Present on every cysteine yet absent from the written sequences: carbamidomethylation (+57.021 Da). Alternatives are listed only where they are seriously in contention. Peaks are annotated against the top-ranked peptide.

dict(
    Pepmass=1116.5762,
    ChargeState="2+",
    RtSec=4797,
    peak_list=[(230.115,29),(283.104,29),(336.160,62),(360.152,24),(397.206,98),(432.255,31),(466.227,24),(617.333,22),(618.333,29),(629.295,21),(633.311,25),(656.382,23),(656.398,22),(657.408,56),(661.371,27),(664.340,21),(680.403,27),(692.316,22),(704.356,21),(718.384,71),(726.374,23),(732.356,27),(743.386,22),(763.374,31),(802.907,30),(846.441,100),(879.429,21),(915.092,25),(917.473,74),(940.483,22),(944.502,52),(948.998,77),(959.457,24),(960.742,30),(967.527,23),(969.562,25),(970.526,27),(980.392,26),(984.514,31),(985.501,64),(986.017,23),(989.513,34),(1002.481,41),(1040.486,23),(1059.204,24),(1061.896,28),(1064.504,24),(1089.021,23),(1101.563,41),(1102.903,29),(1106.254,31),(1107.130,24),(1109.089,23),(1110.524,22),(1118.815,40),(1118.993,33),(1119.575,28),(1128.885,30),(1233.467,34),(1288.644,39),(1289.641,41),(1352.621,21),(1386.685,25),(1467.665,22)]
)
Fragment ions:
432.255: y4
661.371: y7
718.384: y8
846.441: y9
917.473: y10
1288.644: y13
948.998: y19++
984.514: y20++
336.160: b3
617.333: b6
732.356: b7
944.502: b9
1386.685: b13
970.526: y11-H2O
940.483: y19-NH3++
704.356: a7
397.206: internal PALD
1289.641: y13 13C
Suggested sequence: TYAPALDLVWNAAQGGTAGSLR (prob. 90%)
Modifications: none
Mass error: +2.0 ppm
Share of listed intensity explained: 40%
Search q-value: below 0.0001
Observed mass: 2231.138 Da
Order taken from the database: T1-Y2, P4-L6, L8-V9, W10-A12, G16-A18, G19-R22

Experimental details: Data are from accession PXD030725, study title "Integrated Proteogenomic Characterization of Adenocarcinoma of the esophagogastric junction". The sample was obtained from Homo sapiens. Recorded for this sample: material: esophagogastric junction tissue. The enzyme used for digestion was trypsin. Run on autoflex.